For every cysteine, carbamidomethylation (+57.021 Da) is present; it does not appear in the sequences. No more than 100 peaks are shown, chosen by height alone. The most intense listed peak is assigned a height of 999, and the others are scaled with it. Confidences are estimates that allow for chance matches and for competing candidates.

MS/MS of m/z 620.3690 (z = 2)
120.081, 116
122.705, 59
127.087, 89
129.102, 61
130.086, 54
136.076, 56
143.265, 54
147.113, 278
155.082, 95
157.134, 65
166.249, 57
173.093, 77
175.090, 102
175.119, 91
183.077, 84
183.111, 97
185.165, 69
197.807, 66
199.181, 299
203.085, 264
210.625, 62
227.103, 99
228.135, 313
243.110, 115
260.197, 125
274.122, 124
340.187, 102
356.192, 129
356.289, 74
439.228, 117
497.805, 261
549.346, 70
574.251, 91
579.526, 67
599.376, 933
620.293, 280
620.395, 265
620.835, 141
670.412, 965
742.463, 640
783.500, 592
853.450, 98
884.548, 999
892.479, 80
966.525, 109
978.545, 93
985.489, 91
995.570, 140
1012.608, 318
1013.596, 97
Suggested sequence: INQTIAPELLK, confident
Chemical formula: C56H98N14O17
Theoretical neutral mass: 1238.7234 Da
Error: +0.0 ppm
Matched intensity: 58%
Bonds covered: 7 of 10
Termini: one end was not made by the enzyme
Residues the ladder does not order: I1-N2, P7-L9
Explained peaks: y1 (147.113), y2 (260.197), y5 (599.376), y6 (670.412), y7 (783.500), y8 (884.548), y9 (1012.608), b2 (228.135), b3 (356.192), y1-H2O (129.102), y1-NH3 (130.086), y9-NH3 (995.570), y9-H2O++ (497.805), b4-H2O (439.228), internal-PE (227.103), internal-NQ (243.110), internal-PEL (340.187)

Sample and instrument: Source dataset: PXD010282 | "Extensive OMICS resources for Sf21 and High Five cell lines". Species in the dataset: Spodoptera frugiperda and Trichoplusia ni. The sample: strain: High Five; material: cells; extract: tryptic peptides, high pH reversed-phase prefractionated; method: MaxQuant Andromeda peak list, HCD FTMS. The peptides come from proteins digested with trypsin. The peak lists were processed by MaxQuant, which moves fragments of known charge to their 1+ m/z.